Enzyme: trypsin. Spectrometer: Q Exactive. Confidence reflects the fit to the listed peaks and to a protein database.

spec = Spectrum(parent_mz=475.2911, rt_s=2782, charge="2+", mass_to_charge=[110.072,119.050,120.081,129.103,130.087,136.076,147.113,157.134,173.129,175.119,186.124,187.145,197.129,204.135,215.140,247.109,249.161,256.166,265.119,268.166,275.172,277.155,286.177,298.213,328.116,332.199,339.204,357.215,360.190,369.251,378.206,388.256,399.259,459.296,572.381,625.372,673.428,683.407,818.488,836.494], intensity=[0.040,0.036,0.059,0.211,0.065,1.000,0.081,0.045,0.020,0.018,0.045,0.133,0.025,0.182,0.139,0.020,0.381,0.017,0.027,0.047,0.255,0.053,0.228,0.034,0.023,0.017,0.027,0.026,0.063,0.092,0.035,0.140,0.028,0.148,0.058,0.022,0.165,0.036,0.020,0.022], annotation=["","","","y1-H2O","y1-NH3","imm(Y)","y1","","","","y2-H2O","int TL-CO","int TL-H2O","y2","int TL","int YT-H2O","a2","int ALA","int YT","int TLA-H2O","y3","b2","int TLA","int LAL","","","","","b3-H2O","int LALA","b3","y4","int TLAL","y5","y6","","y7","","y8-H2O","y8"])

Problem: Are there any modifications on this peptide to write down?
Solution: No, nothing to report.

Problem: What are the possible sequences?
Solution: LYTLALAGK
P(correct): 0.99

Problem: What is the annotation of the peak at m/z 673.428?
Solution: m/z 673.428 is identified as y7, representing the last 7 residues (TLALAGK), charge 1+.

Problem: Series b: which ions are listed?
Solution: b2 and b3.

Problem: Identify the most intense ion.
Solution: The annotation at m/z 136.076 is imm(Y), which stands for the immonium ion of tyrosine.